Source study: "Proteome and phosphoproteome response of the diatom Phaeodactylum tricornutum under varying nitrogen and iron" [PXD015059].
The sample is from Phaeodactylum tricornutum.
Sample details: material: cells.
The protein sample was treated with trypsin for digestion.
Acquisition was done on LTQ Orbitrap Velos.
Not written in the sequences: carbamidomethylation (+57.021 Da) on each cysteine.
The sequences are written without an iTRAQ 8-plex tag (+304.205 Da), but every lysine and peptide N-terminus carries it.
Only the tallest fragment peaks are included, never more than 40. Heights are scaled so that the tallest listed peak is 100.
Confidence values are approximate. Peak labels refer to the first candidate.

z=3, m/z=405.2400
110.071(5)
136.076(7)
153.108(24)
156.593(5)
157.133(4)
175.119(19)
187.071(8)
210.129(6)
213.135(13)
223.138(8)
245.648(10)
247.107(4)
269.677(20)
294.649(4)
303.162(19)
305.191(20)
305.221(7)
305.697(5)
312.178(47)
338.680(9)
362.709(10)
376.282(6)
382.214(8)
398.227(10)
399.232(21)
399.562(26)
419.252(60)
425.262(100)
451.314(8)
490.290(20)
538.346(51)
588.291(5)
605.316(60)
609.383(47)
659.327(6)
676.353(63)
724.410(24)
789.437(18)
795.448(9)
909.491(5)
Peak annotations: Imm-H 110.071, y2^2+ 156.593, y1 175.119, int. AD 187.071, y3^2+ 213.135, y4^2+ 269.677, y2 312.178, y6^2+ 362.709, y7^2+ 398.227, parent-H2O^3+ 399.232, parent-NH3^3+ 399.562, b1 419.252, y3 425.262, b2 490.290, y4 538.346, b3-NH3 588.291, b3 605.316, y5 609.383, b4-NH3 659.327, b4 676.353, y6 724.410, b5 789.437, y7 795.448
Possible peptides:
#1 NADALLHR: good
Theoretical neutral mass: 1212.6882 Da
Precursor error: +8.2 ppm
Bond coverage: 7 of 7
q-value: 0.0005
Precursor neutral mass: 1212.698 Da
Residues the ladder does not order: none